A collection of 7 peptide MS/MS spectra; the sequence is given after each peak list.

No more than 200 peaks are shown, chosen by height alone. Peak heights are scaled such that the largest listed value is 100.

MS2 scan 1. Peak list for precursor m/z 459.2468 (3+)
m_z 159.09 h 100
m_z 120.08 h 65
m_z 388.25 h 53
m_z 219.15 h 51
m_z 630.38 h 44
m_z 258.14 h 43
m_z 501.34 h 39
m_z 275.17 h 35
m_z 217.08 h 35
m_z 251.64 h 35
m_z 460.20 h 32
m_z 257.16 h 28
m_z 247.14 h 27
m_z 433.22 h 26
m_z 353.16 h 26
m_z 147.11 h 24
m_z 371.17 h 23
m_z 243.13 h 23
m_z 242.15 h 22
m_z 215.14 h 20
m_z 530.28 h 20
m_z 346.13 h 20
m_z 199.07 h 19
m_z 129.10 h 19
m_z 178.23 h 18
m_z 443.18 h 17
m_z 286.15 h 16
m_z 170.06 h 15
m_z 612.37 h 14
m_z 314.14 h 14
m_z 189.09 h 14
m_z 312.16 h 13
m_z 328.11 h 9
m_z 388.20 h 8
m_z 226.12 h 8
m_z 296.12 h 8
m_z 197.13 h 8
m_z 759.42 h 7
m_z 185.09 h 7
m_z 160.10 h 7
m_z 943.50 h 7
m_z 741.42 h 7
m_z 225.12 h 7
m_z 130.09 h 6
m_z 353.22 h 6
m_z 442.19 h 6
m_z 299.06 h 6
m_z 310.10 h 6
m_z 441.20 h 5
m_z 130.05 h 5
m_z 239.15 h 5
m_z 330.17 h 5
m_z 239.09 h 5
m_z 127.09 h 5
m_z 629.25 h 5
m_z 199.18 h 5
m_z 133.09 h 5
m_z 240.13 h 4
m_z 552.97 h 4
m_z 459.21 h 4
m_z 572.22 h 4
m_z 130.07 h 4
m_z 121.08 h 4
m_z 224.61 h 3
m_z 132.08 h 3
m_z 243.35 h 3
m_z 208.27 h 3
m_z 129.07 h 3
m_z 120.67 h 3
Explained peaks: 147.11 is y1, 275.17 is y2, 388.25 is y3, 501.34 is y4, 630.38 is y5, 759.42 is y6, 943.50 is y8, 247.14 is b2, 433.22 is b3, 530.28 is b4, 129.10 is y1-H2O, 130.09 is y1-NH3, 257.16 is y2-H2O, 258.14 is y2-NH3, 612.37 is y5-H2O, 741.42 is y6-H2O, 219.15 is a2, 185.09 is PS internal, 189.09 is SE-CO internal, 199.07 is SE-H2O internal, 215.14 is EL-CO internal, 217.08 is SE internal, 225.12 is EL-H2O internal, 242.15 is LQ internal, 243.13 is EL internal, 286.15 is VW internal, 296.12 is PSE-H2O internal, 314.14 is PSE internal, 328.11 is SEE-H2O internal, 346.13 is SEE internal, 353.16 is WPS-H2O internal, 371.17 is WPS internal, 443.18 is PSEE internal, 459.21 is SEEL internal, 120.08 is F immonium, 159.09 is W immonium, 121.08 is F immonium isotope, 160.10 is W immonium isotope
Best match: FVWPSEELLQK, 99%
Modified residues: none
Monoisotopic mass: 1374.7184 Da
Order not shown by the fragments: F1-V2

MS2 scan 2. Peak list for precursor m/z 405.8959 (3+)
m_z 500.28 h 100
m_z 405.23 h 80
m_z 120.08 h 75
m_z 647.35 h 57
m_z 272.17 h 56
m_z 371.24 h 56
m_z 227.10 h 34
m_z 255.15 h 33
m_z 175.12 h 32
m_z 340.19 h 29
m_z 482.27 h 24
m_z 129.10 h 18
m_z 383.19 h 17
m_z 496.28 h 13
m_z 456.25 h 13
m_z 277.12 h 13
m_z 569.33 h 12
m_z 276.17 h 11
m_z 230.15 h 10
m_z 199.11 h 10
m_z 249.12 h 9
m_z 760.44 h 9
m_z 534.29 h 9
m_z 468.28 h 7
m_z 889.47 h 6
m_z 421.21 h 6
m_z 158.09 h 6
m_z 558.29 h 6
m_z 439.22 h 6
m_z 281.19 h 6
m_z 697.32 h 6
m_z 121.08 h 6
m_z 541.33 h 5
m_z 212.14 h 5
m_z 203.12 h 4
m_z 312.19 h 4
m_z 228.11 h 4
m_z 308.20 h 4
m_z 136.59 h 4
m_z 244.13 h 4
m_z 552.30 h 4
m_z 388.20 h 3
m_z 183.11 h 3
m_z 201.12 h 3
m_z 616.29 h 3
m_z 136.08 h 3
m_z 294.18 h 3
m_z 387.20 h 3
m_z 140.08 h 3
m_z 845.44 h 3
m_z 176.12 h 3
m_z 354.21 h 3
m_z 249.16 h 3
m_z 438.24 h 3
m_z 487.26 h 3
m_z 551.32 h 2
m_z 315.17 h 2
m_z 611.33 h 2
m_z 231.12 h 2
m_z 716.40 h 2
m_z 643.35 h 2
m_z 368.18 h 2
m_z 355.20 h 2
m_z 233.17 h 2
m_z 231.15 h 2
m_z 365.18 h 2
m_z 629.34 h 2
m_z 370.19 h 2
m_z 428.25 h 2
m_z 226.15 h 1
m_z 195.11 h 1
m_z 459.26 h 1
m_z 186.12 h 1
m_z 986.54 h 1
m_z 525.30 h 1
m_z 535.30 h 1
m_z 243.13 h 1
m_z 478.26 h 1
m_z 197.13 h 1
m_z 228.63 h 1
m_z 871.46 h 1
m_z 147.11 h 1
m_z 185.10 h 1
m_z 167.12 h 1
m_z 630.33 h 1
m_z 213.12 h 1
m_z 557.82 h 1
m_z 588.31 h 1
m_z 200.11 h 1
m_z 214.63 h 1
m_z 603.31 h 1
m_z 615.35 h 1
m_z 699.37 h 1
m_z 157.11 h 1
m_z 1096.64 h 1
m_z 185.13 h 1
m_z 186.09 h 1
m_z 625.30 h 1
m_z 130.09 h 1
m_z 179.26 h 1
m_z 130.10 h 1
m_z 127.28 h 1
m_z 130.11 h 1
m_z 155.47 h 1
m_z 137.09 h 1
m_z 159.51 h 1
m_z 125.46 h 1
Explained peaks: 175.12 is y1, 272.17 is y2, 136.59 is y2++, 371.24 is y3, 186.12 is y3++, 500.28 is y4, 647.35 is y5, 760.44 is y6, 889.47 is y7, 986.54 is y8, 557.82 is y9++, 230.15 is b2, 456.25 is b4, 228.63 is b4++, 569.33 is b5, 716.40 is b6, 845.44 is b7, 157.11 is y1-H2O, 158.09 is y1-NH3, 255.15 is y2-NH3, 354.21 is y3-NH3, 482.27 is y4-H2O, 629.34 is y5-H2O, 630.33 is y5-NH3, 315.17 is y5-H2O++, 871.46 is y7-H2O, 212.14 is b2-H2O, 213.12 is b2-NH3, 438.24 is b4-H2O, 439.22 is b4-NH3, 551.32 is b5-H2O, 552.30 is b5-NH3, 276.17 is b5-H2O++, 699.37 is b6-NH3, 428.25 is a4, 541.33 is a5, 197.13 is VP internal, 199.11 is PE-CO internal, 226.15 is KP internal, 227.10 is PE internal, 243.13 is EI internal, 249.12 is FE-CO internal, 277.12 is FE internal, 340.19 is PEI internal, 355.20 is KPE internal, 468.28 is KPEI internal, 487.26 is PEIF internal, 120.08 is F immonium, 121.08 is F immonium isotope, 137.09 is y2++ isotope, 176.12 is y1 isotope, 200.11 is PE-CO internal isotope, 228.11 is PE internal isotope, 231.15 is b2 isotope
Best match: TKPEIFEVPR, 98%
Modified residues: none
Monoisotopic mass: 1214.6659 Da
Order not shown by the fragments: none

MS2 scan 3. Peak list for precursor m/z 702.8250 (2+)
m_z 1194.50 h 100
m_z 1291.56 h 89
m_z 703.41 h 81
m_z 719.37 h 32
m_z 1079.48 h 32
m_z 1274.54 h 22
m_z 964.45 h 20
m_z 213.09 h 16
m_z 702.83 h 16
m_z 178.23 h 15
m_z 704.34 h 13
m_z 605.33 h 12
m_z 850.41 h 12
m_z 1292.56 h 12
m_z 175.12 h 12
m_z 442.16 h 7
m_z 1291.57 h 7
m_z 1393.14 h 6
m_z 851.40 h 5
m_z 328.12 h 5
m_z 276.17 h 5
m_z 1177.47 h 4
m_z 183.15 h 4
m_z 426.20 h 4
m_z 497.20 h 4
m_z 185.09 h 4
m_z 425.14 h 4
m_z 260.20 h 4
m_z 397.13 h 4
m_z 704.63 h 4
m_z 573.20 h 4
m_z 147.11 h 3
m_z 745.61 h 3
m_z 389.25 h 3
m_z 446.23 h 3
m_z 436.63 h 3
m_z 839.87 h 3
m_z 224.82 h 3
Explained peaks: 175.12 is y1, 276.17 is y2, 389.25 is y3, 605.33 is y5, 719.37 is y6, 850.41 is y7, 964.45 is y8, 1079.48 is y9, 1194.50 is y10, 1291.56 is y11, 1177.47 is y10-NH3, 1274.54 is y11-NH3, 183.15 is a2, 702.83 is parent++, 185.09 is PD-CO internal, 213.09 is PD internal, 328.12 is PDD internal, 442.16 is PDDN internal, 573.20 is PDDNM internal, 1292.56 is y11 isotope
Best match: LPDDNMNSELTR, 99%
Modified residues: none
Monoisotopic mass: 1403.6351 Da
Order not shown by the fragments: S8-E9

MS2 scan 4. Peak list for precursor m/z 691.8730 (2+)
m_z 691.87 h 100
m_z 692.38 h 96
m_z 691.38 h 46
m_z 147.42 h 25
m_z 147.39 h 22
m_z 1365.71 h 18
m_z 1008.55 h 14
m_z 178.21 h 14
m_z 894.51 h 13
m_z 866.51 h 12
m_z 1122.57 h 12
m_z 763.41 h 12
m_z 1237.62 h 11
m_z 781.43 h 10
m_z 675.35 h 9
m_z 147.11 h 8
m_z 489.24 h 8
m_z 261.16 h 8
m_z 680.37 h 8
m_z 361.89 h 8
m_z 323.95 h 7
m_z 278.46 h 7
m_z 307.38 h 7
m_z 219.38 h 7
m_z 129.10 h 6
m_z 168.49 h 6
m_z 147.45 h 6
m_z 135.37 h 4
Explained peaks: 147.11 is y1, 261.16 is y3, 489.24 is y5, 781.43 is b9, 894.51 is b10, 1008.55 is b11, 1122.57 is b12, 763.41 is b9-H2O, 129.10 is a2, 866.51 is a10, 691.87 is parent++
Best match: VGPLATNGALNNGGK, 90%
Modified residues: none
Monoisotopic mass: 1381.7314 Da
Order not shown by the fragments: V1-A9

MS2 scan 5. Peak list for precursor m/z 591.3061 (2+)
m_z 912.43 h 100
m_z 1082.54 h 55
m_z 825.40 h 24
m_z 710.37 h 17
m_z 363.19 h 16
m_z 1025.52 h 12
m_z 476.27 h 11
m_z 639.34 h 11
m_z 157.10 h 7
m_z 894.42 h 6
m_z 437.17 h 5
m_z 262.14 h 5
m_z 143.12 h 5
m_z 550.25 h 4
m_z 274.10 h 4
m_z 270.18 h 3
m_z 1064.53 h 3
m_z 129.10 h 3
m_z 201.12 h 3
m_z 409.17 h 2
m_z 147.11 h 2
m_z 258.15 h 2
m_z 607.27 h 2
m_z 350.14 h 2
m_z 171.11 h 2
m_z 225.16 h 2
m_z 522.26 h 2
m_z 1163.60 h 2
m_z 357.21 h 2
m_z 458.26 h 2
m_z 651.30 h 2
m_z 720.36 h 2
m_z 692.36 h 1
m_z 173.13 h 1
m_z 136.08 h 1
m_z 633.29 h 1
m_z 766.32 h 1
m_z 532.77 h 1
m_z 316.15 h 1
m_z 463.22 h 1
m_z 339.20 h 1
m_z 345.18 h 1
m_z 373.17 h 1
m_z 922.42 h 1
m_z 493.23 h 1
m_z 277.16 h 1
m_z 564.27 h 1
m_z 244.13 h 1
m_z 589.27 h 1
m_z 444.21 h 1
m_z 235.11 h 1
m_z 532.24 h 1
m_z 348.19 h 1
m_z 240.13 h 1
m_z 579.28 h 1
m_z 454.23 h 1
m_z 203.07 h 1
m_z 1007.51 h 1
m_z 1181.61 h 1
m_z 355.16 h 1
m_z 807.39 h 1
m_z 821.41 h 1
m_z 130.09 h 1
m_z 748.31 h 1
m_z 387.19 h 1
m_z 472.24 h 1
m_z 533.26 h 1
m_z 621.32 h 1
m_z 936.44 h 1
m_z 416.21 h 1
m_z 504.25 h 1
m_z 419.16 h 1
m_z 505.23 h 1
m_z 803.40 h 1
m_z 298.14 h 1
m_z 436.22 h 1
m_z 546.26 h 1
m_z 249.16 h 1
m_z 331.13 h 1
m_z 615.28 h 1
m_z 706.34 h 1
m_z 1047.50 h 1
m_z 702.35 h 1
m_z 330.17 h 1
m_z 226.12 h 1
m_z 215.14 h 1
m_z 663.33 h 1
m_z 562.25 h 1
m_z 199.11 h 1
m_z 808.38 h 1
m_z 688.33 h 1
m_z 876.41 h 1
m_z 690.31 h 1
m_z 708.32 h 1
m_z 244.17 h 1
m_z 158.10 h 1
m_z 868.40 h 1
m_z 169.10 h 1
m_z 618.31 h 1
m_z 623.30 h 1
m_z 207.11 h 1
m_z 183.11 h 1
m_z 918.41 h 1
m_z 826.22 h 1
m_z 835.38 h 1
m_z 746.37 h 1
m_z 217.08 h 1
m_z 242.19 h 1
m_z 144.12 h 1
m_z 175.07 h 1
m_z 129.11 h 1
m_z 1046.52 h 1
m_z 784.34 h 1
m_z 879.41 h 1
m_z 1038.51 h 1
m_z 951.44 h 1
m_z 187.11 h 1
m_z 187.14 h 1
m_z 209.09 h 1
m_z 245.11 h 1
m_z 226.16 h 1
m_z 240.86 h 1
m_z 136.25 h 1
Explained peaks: 147.11 is y1, 262.14 is y2, 363.19 is y3, 476.27 is y4, 639.34 is y5, 710.37 is y6, 825.40 is y7, 912.43 is y8, 1025.52 is y9, 1082.54 is y10, 157.10 is b2, 270.18 is b3, 357.21 is b4, 472.24 is b5, 706.34 is b7, 130.09 is y1-NH3, 244.13 is y2-H2O, 245.11 is y2-NH3, 345.18 is y3-H2O, 458.26 is y4-H2O, 621.32 is y5-H2O, 692.36 is y6-H2O, 807.39 is y7-H2O, 808.38 is y7-NH3, 894.42 is y8-H2O, 1007.51 is y9-H2O, 504.25 is y9-H2O++, 1064.53 is y10-H2O, 532.77 is y10-H2O++, 533.26 is y10-NH3++, 339.20 is b4-H2O, 454.23 is b5-H2O, 688.33 is b7-H2O, 129.10 is a2, 242.19 is a3, 1181.61 is parent, 143.12 is GI-CO internal, 171.11 is GI internal, 173.13 is IS-CO internal, 175.07 is SD-CO internal, 183.11 is IS-H2O internal, 187.14 is LT-CO internal, 201.12 is IS internal, 203.07 is SD internal, 207.11 is AY-CO internal, 215.14 is LT internal, 217.08 is TD internal, 235.11 is AY internal, 240.13 is GIS-H2O internal, 249.16 is YL-CO internal, 258.15 is GIS internal, 274.10 is SDA internal, 277.16 is YL internal, 298.14 is ISD-H2O internal, 316.15 is ISD internal, 330.17 is LTD internal, 348.19 is AYL internal, 350.14 is DAY internal, 373.17 is GISD internal, 387.19 is ISDA internal, 437.17 is SDAY internal, 463.22 is DAYL internal, 493.23 is YLTD internal, 136.08 is Y immonium, 144.12 is GI-CO internal isotope, 158.10 is b2 isotope
Best match: VGISDAYLTDK, 99%
Modified residues: none
Monoisotopic mass: 1180.5976 Da
Order not shown by the fragments: none

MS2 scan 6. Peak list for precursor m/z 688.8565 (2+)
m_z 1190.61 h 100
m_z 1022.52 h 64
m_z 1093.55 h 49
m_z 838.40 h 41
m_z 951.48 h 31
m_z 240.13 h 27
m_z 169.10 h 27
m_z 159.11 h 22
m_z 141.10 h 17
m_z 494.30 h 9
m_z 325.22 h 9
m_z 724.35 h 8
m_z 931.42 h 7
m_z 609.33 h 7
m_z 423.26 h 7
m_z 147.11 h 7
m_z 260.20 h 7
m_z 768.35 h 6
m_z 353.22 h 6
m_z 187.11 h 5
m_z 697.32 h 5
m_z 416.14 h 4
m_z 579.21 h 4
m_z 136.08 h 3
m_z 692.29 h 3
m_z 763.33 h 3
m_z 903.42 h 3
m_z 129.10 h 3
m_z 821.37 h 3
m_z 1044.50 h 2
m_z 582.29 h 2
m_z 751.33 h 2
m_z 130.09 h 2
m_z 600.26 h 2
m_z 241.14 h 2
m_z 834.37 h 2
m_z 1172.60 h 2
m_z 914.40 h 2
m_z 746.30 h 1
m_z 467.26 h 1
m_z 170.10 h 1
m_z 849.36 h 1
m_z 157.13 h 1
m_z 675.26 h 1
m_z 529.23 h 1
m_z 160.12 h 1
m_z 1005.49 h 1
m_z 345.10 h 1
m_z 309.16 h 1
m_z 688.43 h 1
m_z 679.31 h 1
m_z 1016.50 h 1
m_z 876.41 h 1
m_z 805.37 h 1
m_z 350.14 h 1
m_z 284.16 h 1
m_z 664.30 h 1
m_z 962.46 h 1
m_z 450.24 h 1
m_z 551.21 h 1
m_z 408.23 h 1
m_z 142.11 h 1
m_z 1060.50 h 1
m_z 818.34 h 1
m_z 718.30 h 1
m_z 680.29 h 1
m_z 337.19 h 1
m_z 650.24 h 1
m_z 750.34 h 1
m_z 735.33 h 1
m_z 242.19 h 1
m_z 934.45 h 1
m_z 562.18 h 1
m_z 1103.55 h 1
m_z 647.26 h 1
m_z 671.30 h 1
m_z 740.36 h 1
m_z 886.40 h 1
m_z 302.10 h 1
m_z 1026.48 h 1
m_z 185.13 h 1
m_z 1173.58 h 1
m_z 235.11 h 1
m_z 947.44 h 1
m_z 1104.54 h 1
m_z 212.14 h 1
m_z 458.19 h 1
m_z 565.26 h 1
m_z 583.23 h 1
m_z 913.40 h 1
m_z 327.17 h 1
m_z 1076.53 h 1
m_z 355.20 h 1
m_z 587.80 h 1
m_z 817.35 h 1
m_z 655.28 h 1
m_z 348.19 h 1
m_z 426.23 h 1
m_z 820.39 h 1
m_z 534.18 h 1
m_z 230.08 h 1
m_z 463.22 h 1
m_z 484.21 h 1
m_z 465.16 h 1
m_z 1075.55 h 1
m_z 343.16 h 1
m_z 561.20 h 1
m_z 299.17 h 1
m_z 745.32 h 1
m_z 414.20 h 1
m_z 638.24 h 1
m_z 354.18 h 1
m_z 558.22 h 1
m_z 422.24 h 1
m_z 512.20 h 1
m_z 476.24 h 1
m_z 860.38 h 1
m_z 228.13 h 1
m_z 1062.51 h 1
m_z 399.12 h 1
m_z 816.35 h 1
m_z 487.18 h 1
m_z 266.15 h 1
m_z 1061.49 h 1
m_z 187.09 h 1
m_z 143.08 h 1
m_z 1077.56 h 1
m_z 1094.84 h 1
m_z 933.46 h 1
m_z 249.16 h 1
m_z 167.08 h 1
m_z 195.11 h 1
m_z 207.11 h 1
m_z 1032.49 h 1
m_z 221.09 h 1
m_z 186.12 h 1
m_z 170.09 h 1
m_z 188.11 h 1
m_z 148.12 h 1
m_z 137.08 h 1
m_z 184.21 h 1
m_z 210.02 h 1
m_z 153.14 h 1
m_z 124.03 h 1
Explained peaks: 147.11 is y1, 260.20 is y2, 423.26 is y3, 494.30 is y4, 609.33 is y5, 724.35 is y6, 838.40 is y7, 951.48 is y8, 476.24 is y8++, 1022.52 is y9, 1093.55 is y10, 1190.61 is y11, 187.11 is b2, 284.16 is b3, 355.20 is b4, 426.23 is b5, 129.10 is y1-H2O, 130.09 is y1-NH3, 242.19 is y2-H2O, 820.39 is y7-H2O, 821.37 is y7-NH3, 934.45 is y8-NH3, 1005.49 is y9-NH3, 1075.55 is y10-H2O, 1076.53 is y10-NH3, 1172.60 is y11-H2O, 1173.58 is y11-NH3, 169.10 is b2-H2O, 266.15 is b3-H2O, 337.19 is b4-H2O, 408.23 is b5-H2O, 159.11 is a2, 143.08 is AA internal, 157.13 is AI-CO internal, 185.13 is AI internal, 207.11 is AY-CO internal, 228.13 is IN internal, 230.08 is ND internal, 235.11 is AY internal, 240.13 is PAA internal, 299.17 is AIN internal, 302.10 is DDA internal, 343.16 is IND internal, 345.10 is NDD internal, 348.19 is AYL internal, 350.14 is DAY internal, 353.22 is PAAI internal, 414.20 is AIND internal, 416.14 is NDDA internal, 458.19 is INDD internal, 463.22 is DAYL internal, 465.16 is DDAY internal, 467.26 is PAAIN internal, 582.29 is PAAIND internal, 136.08 is Y immonium, 137.08 is Y immonium isotope, 148.12 is y1 isotope, 160.12 is a2 isotope, 170.10 is b2-H2O isotope, 188.11 is b2 isotope, 241.14 is PAA internal isotope
Best match: SVPAAINDDAYLK, 99%
Modified residues: none
Monoisotopic mass: 1375.6983 Da
Order not shown by the fragments: S1-V2

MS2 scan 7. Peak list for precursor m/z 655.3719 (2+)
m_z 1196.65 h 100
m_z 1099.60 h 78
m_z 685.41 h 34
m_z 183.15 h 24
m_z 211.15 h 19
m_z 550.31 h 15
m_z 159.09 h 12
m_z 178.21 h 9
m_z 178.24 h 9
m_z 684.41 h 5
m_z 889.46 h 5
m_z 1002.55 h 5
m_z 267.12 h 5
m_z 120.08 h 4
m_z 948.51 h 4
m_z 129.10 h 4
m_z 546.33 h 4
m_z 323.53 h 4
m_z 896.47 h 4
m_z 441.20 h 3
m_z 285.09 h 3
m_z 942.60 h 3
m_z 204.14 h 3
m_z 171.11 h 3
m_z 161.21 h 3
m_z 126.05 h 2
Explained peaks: 889.46 is y7, 1002.55 is y8, 1099.60 is y9, 550.31 is y9++, 1196.65 is y10, 211.15 is b2, 129.10 is y1-H2O, 183.15 is a2
Best match: LPPLIEEKNEK, 90%
Modified residues: none
Monoisotopic mass: 1308.7289 Da
Order not shown by the fragments: I5-K11

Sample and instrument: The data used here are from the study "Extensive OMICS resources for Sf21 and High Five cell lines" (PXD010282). Species listed for the study: Spodoptera frugiperda and Trichoplusia ni. Enzyme used for proteolysis: trypsin. Processing: isotope clusters collapsed and converted to charge 1; other peaks left as measured.